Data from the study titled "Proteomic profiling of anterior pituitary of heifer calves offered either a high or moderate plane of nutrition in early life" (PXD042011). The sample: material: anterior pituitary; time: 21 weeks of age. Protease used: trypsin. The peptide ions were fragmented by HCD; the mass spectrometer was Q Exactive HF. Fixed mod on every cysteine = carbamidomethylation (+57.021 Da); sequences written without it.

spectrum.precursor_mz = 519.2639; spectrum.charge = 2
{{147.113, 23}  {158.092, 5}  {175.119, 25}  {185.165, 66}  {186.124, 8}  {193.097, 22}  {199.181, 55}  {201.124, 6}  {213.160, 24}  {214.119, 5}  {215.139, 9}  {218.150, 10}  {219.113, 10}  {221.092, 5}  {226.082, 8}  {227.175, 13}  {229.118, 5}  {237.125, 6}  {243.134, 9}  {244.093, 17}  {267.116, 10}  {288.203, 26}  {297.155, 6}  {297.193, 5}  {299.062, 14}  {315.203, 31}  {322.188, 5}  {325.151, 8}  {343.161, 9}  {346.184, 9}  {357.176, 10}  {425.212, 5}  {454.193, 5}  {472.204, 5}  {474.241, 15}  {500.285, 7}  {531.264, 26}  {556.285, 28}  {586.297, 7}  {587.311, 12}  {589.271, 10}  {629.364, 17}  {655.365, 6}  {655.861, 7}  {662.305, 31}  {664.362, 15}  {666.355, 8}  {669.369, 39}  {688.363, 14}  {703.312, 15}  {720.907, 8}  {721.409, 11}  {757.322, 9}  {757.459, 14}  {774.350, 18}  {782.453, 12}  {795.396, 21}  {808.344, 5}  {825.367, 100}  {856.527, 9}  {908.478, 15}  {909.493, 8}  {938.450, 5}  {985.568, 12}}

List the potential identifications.
VIYMNNQR
Match probability: 99%
Also possible: none

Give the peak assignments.
| m/z | ion |
|---|---|
| 825.367 | y6 |
| 185.165 | a2 |
| 662.305 | y5 |
| 531.264 | y4 |
| 175.119 | y1 |
| 213.160 | b2 |
| 808.344 | y6-NH3 |
| 938.450 | y7 |
| 158.092 | y1-NH3 |

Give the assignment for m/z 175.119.
The ion y1 accounts for m/z 175.119: the last residue (R), charge 1+.

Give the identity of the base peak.
The annotation at m/z 825.367 is y6, which stands for the last 6 residues (YMNNQR), charge 1+.